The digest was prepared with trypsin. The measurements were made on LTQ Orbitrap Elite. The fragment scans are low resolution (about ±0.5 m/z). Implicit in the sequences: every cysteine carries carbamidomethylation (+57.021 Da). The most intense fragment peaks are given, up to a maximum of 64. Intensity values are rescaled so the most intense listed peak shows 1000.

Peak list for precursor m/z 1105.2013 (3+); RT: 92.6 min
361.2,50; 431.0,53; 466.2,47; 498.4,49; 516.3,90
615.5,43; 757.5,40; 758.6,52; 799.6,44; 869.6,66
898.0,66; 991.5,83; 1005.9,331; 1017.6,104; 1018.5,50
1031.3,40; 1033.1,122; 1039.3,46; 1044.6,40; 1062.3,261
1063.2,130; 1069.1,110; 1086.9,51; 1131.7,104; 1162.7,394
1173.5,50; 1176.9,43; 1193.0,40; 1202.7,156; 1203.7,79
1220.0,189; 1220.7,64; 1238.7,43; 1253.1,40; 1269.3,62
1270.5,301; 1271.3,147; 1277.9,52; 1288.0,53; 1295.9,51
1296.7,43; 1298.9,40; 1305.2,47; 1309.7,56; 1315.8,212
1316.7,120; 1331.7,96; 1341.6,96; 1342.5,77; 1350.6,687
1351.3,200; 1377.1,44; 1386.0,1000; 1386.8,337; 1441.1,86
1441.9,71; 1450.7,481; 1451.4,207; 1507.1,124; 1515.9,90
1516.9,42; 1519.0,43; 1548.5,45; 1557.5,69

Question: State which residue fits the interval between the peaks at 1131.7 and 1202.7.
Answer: The gap comes to 71.0. The residue that fits is alanine (A), residue mass 71.0.

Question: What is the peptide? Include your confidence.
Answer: ISTLEACTDSILSEYDTVIANSMSTLHVDK [99%]

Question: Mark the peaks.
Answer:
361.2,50 [y3]; 431.0,53 [none]; 466.2,47 [none]; 498.4,49 [y4]; 516.3,90 [a5]
615.5,43 [b6]; 757.5,40 [b7-18]; 758.6,52 [none]; 799.6,44 [y7]; 869.6,66 [none]
898.0,66 [none]; 991.5,83 [b9]; 1005.9,331 [y18^2]; 1017.6,104 [y9]; 1018.5,50 [y9 isotope]
1031.3,40 [none]; 1033.1,122 [none]; 1039.3,46 [none]; 1044.6,40 [none]; 1062.3,261 [y19^2]
1063.2,130 [none]; 1069.1,110 [none]; 1086.9,51 [none]; 1131.7,104 [y10]; 1162.7,394 [none]
1173.5,50 [none]; 1176.9,43 [none]; 1193.0,40 [none]; 1202.7,156 [y11]; 1203.7,79 [y11 isotope]
1220.0,189 [y22^2]; 1220.7,64 [none]; 1238.7,43 [none]; 1253.1,40 [none]; 1269.3,62 [none]
1270.5,301 [y23^2]; 1271.3,147 [none]; 1277.9,52 [none]; 1288.0,53 [none]; 1295.9,51 [none]
1296.7,43 [none]; 1298.9,40 [none]; 1305.2,47 [none]; 1309.7,56 [none]; 1315.8,212 [y12]
1316.7,120 [y12 isotope]; 1331.7,96 [none]; 1341.6,96 [y24-17^2 or y24-18^2]; 1342.5,77 [none]; 1350.6,687 [y24^2]
1351.3,200 [none]; 1377.1,44 [none]; 1386.0,1000 [y25^2]; 1386.8,337 [none]; 1441.1,86 [none]
1441.9,71 [none]; 1450.7,481 [y26^2]; 1451.4,207 [none]; 1507.1,124 [y27^2]; 1515.9,90 [y14]
1516.9,42 [y14 isotope]; 1519.0,43 [none]; 1548.5,45 [y28-18^2]; 1557.5,69 [y28^2]

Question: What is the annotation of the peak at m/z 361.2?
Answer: Peak m/z 361.2 -> y3: the last 3 residues (VDK), charge 1+.

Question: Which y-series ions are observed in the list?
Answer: y3, y4, y7, y9, y10, y11, y12, y14, y18, y19, y22, y23, y24, y25, y26, y27 and y28.

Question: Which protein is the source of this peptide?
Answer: Uncharacterized protein (Tb08.25L8.40, Q57XH9), residues 1128 to 1157; number of other genes with the same peptide: 1.

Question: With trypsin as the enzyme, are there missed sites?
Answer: The peptide contains none.